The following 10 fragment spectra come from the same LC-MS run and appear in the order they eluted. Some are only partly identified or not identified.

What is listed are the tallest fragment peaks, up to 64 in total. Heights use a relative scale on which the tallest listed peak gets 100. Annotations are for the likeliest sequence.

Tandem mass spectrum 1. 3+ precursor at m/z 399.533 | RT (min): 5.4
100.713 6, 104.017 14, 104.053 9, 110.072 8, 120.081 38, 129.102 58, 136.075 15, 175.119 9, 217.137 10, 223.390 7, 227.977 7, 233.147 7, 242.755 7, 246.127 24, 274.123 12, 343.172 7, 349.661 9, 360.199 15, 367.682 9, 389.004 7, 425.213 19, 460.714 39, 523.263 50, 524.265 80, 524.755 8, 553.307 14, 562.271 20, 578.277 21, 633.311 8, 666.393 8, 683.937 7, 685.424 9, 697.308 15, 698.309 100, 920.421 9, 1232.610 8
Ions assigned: no ion series assigned
Proposed peptide: no peptide assigned

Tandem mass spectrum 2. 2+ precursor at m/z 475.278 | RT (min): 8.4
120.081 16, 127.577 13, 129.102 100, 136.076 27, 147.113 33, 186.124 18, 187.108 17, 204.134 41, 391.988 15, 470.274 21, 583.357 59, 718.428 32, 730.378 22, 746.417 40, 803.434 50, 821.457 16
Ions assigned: {"y1-H2O": 129.10, "imm(Y)": 136.08, "y1": 147.11, "y2-H2O": 186.12, "y2-NH3": 187.11, "y2": 204.13, "b4": 470.27, "b5": 583.36, "a6": 718.43, "b6": 746.42, "b7": 803.43}
Proposed peptide: IREALYGK
Match confidence: 0.85
Alternative assignments: none

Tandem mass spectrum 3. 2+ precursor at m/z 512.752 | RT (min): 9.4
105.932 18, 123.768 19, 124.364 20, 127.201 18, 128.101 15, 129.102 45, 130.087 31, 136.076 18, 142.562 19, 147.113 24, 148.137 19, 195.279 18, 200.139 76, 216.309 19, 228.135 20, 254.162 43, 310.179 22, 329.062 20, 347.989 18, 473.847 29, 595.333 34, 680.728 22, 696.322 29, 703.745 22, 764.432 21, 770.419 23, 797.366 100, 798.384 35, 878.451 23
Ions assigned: {"y1-H2O": 129.10, "y1-NH3": 130.09, "imm(Y)": 136.08, "y1": 147.11, "a2": 200.14, "b2": 228.14, "y2": 310.18, "y6": 696.32, "y7": 797.37}
Proposed peptide: NLTGEEAYK
Match confidence: 0.80
Alternative assignments: none

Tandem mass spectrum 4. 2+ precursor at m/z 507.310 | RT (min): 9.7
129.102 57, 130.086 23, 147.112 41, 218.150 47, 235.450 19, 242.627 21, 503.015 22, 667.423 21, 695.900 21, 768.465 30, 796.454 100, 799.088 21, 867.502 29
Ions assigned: {"y1-H2O": 129.10, "y1-NH3": 130.09, "y1": 147.11, "y2": 218.15, "b6": 667.42, "b8": 867.50}
Proposed peptide: RQIVGLEAK
Match confidence: 0.90
Alternative assignments: none

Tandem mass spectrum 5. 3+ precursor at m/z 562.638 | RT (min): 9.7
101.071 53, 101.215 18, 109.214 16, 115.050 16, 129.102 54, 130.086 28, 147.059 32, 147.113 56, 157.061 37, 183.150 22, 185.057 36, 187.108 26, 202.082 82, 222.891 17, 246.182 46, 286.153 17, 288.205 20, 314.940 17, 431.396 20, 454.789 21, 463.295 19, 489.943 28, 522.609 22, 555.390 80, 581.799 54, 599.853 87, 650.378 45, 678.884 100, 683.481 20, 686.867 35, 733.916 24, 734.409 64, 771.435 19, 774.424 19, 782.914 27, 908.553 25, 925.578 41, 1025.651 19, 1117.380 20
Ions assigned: no ion series assigned
Proposed peptide: unidentified

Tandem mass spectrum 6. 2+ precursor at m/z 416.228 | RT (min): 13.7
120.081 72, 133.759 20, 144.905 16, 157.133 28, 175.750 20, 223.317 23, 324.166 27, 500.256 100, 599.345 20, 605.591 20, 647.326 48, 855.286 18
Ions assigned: {"imm(F)": 120.08, "a2": 157.13, "y5 2+": 324.17, "y4": 500.26, "y5": 647.33}
Proposed peptide: ALFPNNR
Match confidence: 0.65
Alternative assignments: none

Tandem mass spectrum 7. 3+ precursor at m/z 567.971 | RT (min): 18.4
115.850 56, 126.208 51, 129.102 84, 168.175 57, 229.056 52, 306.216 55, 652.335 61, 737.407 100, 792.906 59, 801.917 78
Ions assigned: {"y1-H2O": 129.10, "y11 2+": 652.34, "y13 2+": 737.41, "y14-H2O 2+": 792.91, "y14 2+": 801.92}
Proposed peptide: VEGIADLRDETDLKK
Match confidence: 0.60
Alternative assignments: none

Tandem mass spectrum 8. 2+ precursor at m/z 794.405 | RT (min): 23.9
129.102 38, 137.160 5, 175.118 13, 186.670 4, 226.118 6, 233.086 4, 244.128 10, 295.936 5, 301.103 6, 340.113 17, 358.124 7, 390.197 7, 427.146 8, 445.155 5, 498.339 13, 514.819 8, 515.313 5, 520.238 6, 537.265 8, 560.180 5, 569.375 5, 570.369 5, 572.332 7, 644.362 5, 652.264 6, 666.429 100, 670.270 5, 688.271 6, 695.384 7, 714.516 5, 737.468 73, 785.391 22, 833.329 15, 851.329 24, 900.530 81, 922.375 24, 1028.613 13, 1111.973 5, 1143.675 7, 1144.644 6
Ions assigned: no ion series assigned
Proposed peptide: not identified

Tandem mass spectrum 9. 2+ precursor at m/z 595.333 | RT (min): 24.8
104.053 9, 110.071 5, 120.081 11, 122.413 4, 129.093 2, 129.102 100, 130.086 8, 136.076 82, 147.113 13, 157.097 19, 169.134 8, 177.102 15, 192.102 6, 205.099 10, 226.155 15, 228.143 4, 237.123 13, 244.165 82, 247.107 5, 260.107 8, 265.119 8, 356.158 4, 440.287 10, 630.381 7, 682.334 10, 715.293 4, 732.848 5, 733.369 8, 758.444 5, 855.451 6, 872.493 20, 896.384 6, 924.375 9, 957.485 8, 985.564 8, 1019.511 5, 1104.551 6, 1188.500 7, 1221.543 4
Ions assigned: {"imm(F)": 120.08, "y1-H2O": 129.10, "y1-NH3": 130.09, "y1": 147.11, "a2": 177.10, "b2": 205.10, "y5": 630.38, "y6": 758.44, "y7-NH3": 855.45, "y7": 872.49, "y8": 985.56}
Proposed peptide: GFINQEQLLK
Match confidence: 0.95
Alternative assignments: none

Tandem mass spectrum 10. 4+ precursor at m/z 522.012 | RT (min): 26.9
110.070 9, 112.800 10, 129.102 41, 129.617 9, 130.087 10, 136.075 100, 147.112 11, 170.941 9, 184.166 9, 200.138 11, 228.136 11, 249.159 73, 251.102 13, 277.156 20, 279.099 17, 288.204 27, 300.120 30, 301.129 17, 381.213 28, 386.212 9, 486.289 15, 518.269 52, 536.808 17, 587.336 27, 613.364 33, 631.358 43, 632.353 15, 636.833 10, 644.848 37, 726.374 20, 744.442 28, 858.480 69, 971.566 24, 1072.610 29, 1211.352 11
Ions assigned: no ion series assigned
Proposed peptide: unknown
Several fragments fit a peptide of similar m/z: IYDTTLNIIHYAK/3 at m/z 522.28, with y1 147.11, b2 277.16, y3 381.21, y4 518.27, y5 631.36, y6 744.44, y7 858.48, y8 971.57, y9 1072.61

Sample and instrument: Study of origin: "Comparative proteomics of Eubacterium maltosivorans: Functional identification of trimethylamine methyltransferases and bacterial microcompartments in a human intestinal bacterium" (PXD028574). Sample source (organism): Eubacterium maltosivorans. Recorded for this sample: material: cells; medium: basal medium with 2.5 g/L peptone and 2.5 g/L yeast extract; treatment: carnitine; dose: 20 mM; time: late exponential phase. The peptides result from digestion with trypsin. The instrument in this experiment was Orbitrap Exploris 480; ions were fragmented by HCD.